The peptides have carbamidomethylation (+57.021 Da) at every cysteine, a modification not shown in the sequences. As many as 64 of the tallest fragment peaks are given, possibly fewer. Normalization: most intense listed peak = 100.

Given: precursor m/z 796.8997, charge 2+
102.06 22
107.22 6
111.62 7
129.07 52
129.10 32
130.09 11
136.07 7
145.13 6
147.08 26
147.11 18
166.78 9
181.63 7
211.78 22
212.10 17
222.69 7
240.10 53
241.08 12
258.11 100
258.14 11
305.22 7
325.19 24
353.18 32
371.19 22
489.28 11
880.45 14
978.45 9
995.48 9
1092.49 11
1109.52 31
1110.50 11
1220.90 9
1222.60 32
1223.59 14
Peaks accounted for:
  147.11 y1+ +K
  489.28 y4+ +RGE
  880.45 y7+ +YLD
  995.48 y8+ +D
  1109.52 y9+ +N
  1222.60 y10+ +L
  258.11 b2+ +EQ
  371.19 b3+ +I
  129.10 y1-H2O+
  130.09 y1-NH3+
  258.14 y2-H2O+
  978.45 y8-NH3+
  1092.49 y9-NH3+
  240.10 b2-H2O+
  241.08 b2-NH3+
  353.18 b3-H2O+
  102.06 a1+
  136.07 imm. Y
Hits:
  EQILNDYLDRGEK (0.99)
Chemical formula: C68H109N19O25
Calculated monoisotopic mass: 1591.7842 Da
Precursor mass error: +0.4 ppm
Share of listed intensity explained: 66%
Backbone bonds with an ion: 7 of 12
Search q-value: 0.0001
Source protein: Transcription termination/antitermination protein NusA (nusA, Q0K9B8)
Location: 127-139
Species: Cupriavidus necator
Order not fixed by the main ion series: E1-Q2, Y7-D9, R10-E12

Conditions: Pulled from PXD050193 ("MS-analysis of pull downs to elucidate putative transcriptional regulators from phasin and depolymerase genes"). Sample organism: Cupriavidus necator H16. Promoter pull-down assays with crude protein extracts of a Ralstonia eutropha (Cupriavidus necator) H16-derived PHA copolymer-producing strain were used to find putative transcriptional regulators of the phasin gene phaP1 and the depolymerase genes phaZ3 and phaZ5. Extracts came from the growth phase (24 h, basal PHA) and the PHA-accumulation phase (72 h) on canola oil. Recorded for this sample: strain: Re2058/pCB113 (derived from H16); material: promoter pull-down eluate from crude protein extract; medium: mineral salts medium with canola oil and urea; treatment: promoter DNA pull-down. Enzyme: trypsin. For these measurements the instrument was Q Exactive HF. Charge deconvolution was applied to those fragments whose charge was readable.